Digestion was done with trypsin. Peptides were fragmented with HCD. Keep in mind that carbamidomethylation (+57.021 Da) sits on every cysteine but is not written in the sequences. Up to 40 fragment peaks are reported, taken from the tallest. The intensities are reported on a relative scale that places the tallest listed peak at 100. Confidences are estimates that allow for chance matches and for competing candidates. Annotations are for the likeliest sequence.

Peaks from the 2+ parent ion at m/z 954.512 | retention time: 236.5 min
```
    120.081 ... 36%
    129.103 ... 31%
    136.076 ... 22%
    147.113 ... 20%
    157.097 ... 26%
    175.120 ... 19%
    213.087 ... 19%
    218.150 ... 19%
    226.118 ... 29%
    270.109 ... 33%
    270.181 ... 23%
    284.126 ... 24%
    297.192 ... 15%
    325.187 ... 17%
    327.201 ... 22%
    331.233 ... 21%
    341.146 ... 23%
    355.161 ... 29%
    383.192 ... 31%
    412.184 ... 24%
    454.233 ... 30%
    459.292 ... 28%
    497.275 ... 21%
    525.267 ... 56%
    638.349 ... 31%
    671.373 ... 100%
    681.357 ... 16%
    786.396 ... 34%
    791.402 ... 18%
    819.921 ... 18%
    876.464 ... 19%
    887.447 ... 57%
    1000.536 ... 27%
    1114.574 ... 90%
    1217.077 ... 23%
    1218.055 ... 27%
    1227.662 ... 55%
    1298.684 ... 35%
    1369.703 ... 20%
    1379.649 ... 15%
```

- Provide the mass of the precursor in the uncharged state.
  1907.009 Da, the result of (m/z minus 1.00728) times 2.

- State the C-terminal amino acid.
  K, lysine.

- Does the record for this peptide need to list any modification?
  Yes, the peptide bears carbamylation on the N-terminus.

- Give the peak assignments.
  y7 671.373 | y11 1114.574 | y9 887.447 | int. PDGALA 525.267 | y12 1227.662 | y13 1298.684 | y8 786.396 | int. GPD 270.109 | int. LGPD 383.192 | a1 129.103 | int. PDGAL 454.233 | int. PDAA 355.161 | y5 459.292 | y10 1000.536 | b1 157.097 | int. PDA 284.126 | b2 270.181 | int. GPDA 341.146 | b3 327.201 | y3 331.233 | y1 147.113 | y2 218.150 | int. PD 213.087 | y18(2+) 876.464 | y17(2+) 819.921 | y16(2+) 791.402 | b7 681.357

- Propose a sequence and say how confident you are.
  1. [+43.0058]-LLGPDAAINLTDPDGALAK - 0.99

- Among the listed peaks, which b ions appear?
  b1, b2, b3 and b7.

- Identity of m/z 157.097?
  You are looking at b1 at m/z 157.097, which corresponds to the first residue (L), charge 1+.

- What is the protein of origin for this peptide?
  Dynactin subunit 2 (DCTN2, Q13561), residues 157 to 175.